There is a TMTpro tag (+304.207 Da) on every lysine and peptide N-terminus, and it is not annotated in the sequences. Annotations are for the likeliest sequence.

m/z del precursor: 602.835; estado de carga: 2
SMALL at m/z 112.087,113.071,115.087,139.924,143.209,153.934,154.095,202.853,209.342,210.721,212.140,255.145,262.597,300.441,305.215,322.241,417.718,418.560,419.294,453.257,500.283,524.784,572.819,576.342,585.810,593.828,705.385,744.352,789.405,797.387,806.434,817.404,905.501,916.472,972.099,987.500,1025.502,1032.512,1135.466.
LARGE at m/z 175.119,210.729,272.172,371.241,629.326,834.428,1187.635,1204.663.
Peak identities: y1+ +R = 175.12, y2+ +P = 272.17, y3+ +V = 371.24, y4+ +E = 500.28, y5+ +E = 629.33, y6+ +D = 744.35, b2+ +RD = 576.34, b3+ +E = 705.39, b4+ +E = 834.43, b4++ = 417.72, y2-NH3+ = 255.15, b4-NH3+ = 817.40, b5-NH3+ = 916.47, a4+ = 806.43, prec-H2O++ = 593.83, prec+ = 1204.66, immonium R-NH3 = 112.09, tag ion = 305.22
First choice: RDEEVPR, 99%
Mods: only the fixed ones
Calculated monoisotopic mass: 1203.6532 Da
Explained intensity: 60%
Bond coverage: 6 of 6
Protein: Titin (TTN, Q8WZ42)
Location: 33403-33409
Taxon: Homo sapiens
Order taken from the database: none

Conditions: Biological source: Homo sapiens. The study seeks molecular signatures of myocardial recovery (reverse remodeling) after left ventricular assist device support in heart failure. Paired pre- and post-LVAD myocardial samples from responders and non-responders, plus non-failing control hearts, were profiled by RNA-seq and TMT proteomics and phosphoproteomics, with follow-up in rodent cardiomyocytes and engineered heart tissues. The sample was digested using trypsin. Measurements were performed with Q Exactive HF-X as the instrument. Fragments with a clear isotope pattern were recalculated as singly charged ions.